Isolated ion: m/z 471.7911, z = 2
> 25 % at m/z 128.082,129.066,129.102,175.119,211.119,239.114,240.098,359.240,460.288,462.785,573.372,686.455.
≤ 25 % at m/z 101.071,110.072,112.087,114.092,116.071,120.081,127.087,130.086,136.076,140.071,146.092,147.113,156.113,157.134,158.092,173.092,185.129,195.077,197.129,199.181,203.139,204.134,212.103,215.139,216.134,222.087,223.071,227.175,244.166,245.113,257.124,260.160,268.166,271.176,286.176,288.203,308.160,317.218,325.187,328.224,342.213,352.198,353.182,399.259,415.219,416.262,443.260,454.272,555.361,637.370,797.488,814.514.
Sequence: QQLLTAIR, probability 99%
Molecular formula: C41H75N13O12 | Calculated monoisotopic mass: 941.5658 Da | Matched intensity: 65% | Bonds covered: 7 of 7 | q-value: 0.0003 | From protein: Fibulin-7 (FBLN7, F6WD07) | Location: 58-65 | Species: Equus caballus | Precursor neutral mass: 941.568 Da
Identified fragments:
101.07 a1
112.09 imm. R-NH3
157.13 AI-CO internal
158.09 y1-NH3
173.09 TA internal
175.12 y1
185.13 AI internal
197.13 LT-H2O internal
199.18 LL-CO internal
215.14 LT internal
227.18 LL internal
239.11 b2-H2O
240.10 b2-NH3
257.12 b2
268.17 LTA-H2O internal
271.18 y2-NH3
286.18 LTA internal
288.20 y2
328.22 LLT internal
342.21 a3
352.20 b3-H2O
353.18 b3-NH3
359.24 y3
399.26 LLTA internal
443.26 y4-NH3
460.29 y4
462.79 prec-H2O²⁺
555.36 y5-H2O
573.37 y5
637.37 b6-H2O
686.46 y6
797.49 y7-NH3
814.51 y7

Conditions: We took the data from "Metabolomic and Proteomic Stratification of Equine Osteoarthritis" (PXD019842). The sample was obtained from Equus caballus. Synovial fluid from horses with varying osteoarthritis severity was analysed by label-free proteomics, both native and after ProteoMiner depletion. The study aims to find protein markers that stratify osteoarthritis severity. Sample details: material: synovial fluid; extract: ProteoMiner depleted. Protease: trypsin. The measurements were made on Q Exactive.